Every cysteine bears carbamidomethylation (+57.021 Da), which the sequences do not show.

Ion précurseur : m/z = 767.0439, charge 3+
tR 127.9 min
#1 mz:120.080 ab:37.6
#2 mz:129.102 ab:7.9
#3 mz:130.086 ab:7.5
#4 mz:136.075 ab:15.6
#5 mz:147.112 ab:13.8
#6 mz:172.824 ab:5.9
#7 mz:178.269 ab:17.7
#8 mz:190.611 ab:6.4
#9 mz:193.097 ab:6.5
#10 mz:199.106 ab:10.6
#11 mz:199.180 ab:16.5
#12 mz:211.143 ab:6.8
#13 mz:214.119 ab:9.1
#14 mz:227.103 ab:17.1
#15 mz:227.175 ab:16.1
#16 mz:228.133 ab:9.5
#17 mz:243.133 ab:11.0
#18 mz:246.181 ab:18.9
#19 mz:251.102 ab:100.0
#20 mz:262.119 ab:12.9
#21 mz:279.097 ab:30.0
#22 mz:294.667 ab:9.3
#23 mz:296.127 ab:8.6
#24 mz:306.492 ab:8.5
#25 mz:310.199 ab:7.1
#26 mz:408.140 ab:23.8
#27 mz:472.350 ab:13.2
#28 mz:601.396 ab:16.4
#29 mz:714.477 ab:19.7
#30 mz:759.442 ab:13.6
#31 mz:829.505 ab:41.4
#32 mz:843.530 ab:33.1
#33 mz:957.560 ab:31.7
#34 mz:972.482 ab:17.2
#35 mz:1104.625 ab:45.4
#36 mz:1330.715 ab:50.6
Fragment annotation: 147.11: y1 +K; 246.18: y2 +V; 472.35: y4 +LL; 601.40: y5 +E; 714.48: y6 +L; 829.51: y7 +D; 957.56: y8 +Q; 1104.63: y9 +F; 1330.72: y11 +PE; 279.10: b2 +DY; 408.14: b3 +E; 129.10: y1-H2O; 130.09: y1-NH3; 251.10: a2; 199.11: int PE-CO; 199.18: int LL-CO; 214.12: int NV; 227.10: int PE; 227.18: int LL; 243.13: int LE; 262.12: int FN; 120.08: imm F; 136.08: imm Y
ID: DYEFNVNSPEFQDLELLVK
Est. probability: 99%
Error: +1.9 ppm
Intensity explained: 79%
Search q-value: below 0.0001

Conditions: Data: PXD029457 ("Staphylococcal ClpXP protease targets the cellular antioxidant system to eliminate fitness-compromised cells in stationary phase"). The origin of the sample is Staphylococcus aureus. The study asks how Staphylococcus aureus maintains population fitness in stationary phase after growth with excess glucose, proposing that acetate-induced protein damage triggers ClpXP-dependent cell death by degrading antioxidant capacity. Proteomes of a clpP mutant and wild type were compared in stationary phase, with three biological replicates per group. 100 µg protein reduced (DTT), alkylated (iodoacetamide), trypsin digested, C18 cleaned; 500 ng on 50 cm PepMap C18 nanoLC, 155 min gradient; Orbitrap Fusion Lumos DDA, HCD, MS1 120k, MS2 30k. Protein cleavage by trypsin. The spectra were recorded on Orbitrap Fusion Lumos.